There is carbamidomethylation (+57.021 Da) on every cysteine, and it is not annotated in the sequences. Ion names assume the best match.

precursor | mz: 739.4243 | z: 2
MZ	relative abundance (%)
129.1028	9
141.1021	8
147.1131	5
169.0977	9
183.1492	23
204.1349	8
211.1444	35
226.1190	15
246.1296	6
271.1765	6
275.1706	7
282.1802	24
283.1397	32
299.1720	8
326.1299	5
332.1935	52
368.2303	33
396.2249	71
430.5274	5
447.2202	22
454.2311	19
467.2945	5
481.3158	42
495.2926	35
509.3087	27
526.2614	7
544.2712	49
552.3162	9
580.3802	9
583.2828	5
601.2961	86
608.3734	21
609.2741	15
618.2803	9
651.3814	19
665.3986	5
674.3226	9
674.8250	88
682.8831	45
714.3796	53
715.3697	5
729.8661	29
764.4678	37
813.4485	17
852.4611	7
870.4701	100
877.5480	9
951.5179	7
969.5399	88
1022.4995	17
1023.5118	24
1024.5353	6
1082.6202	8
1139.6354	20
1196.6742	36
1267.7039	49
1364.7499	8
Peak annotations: 147.11 is y(1) +K, 204.13 is y(2) +G, 275.17 is y(3) +A, 332.19 is y(4) +G, 447.22 is y(5) +N[+0.9840], 544.27 is y(6) +P, 601.30 is y(7) +G, 714.38 is y(8) +I, 813.45 is y(9) +V, 870.47 is y(10) +G, 969.54 is y(11) +V, 1082.62 is y(12) +I, 1139.64 is y(13) +G, 1196.67 is y(14) +G, 1267.70 is y(15) +A, 1364.75 is y(16) +P, 682.88 is y(16)(2+), 211.14 is b(2) +LP, 282.18 is b(3) +A, 396.22 is b(5) +GG, 509.31 is b(6) +I, 608.37 is b(7) +V, 665.40 is b(8) +G, 764.47 is b(9) +V, 877.55 is b(10) +I, 129.10 is y(1)-18, 183.15 is a(2), 368.23 is a(5), 481.32 is a(6), 580.38 is a(7), 141.10 is int(PA-28), 169.10 is int(PA), 226.12 is int(PAG), 283.14 is int(PAGG), 299.17 is int(AGGI), 495.29 is int(PAGGIV)
Rank 1: LPAGGIVGVIGPN[+0.9840]GAGK
Certainty: 99%
Monoisotopic mass: 1476.8300 Da | Mass error: +2.7 ppm | Protein: Energy-dependent translational throttle protein EttA (ettA, Q57C54) | Residues: 340-356 | Neutral mass: 1476.834 Da

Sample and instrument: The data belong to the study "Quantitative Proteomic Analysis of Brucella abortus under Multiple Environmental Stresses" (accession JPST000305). Species of origin: Brucella abortus. Recorded for this sample: strain: 104-M; material: cells. The peptides come from proteins digested with trypsin. Source instrument: Q Exactive.